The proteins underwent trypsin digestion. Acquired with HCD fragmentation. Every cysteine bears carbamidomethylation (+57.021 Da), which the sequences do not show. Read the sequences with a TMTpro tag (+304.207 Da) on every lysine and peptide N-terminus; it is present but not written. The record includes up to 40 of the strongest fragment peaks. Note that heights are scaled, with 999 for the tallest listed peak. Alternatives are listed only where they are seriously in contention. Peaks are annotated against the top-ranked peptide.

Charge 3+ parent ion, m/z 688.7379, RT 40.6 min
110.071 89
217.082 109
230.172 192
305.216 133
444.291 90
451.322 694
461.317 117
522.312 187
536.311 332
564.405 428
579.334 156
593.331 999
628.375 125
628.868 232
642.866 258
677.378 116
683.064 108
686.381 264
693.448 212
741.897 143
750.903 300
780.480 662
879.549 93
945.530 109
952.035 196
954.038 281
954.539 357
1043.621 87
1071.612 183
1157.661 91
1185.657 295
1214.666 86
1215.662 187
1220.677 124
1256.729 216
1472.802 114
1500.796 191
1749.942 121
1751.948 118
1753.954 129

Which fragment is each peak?
b(8)^2 593.33
y(1) 451.32
y(4) 780.48
y(2) 564.41
b(7)^2 536.31
b(11)^2 750.90
b(8) 1185.66
b(10)^2 686.38
b(9)^2 642.87
y(3) 693.45
b(11) 1500.80
b(7) 1071.61
b(11)-H2O^2 741.90
intact tag 305.22
b(3)-NH3 628.38
b(1) 461.32
b(10)-H2O^2 677.38
a(11) 1472.80
internal SE 217.08
precursor-NH3^3 683.06
y(5) 879.55
a(8) 1157.66
a(7) 1043.62

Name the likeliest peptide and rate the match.
1. RPSPLSENVSELK - confident

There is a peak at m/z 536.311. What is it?
mz=536.311; ion=b(7)^2; description=the first 7 residues (RPSPLSE), charge 2+